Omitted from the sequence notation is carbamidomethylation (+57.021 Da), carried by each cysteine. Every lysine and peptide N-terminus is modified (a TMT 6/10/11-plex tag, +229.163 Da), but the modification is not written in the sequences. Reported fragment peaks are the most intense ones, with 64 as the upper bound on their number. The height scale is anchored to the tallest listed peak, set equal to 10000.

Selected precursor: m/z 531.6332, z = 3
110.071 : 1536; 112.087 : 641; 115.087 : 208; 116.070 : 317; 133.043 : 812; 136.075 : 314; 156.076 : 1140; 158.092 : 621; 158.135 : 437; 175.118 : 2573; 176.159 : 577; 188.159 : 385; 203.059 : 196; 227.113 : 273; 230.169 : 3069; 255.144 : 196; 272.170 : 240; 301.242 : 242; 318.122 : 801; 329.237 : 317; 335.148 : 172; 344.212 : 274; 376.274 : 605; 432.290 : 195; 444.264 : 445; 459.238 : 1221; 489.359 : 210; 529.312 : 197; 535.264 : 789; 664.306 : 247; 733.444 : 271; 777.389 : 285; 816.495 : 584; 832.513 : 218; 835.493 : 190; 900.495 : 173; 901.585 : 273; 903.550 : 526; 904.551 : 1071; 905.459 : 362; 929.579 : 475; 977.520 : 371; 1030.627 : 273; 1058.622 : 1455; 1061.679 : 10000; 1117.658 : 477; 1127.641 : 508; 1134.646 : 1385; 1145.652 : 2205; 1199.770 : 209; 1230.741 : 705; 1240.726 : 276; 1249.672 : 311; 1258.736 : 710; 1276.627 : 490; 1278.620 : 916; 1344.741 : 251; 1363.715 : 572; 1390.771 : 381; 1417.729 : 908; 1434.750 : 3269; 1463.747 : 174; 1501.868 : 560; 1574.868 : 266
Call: NDKLESLCR (confidence 0.99)
Mods: only the fixed ones | Elemental formula: C61[13C]8H119N17[15N]2O21S | Theoretical neutral mass: 1591.8758 Da | Precursor error: +1.3 ppm | Explained intensity: 42% | Backbone bonds with an ion: 8 of 8 | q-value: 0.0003 | Source protein: Uncharacterized protein (NEMVEDRAFT_v1g50857, A7SRZ4) | Location: 246-254 | Taxon: Nematostella vectensis | Observed mass: 1591.878 Da | Residues the ladder does not order: none
Marked peaks:
mz,ion
112.087,imm R-NH3
133.043,imm C(cam)
158.092,y1-NH3+
175.118,y1+
230.169,whole tag
318.122,y2-NH3+
335.148,y2+
344.212,b1+
459.238,b2+
535.264,y4+
664.306,y5+
777.389,y6+
816.495,b3+
901.585,a4+
929.579,b4+
1030.627,a5+
1058.622,b5+
1117.658,a6+
1127.641,b6-H2O+
1134.646,y7+
1145.652,b6+
1230.741,a7+
1240.726,b7-H2O+
1249.672,y8+
1258.736,b7+

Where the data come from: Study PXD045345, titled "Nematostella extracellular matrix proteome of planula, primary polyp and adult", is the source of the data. Sample from Nematostella vectensis. Digested with trypsin. Mass spectrometer used: Q Exactive.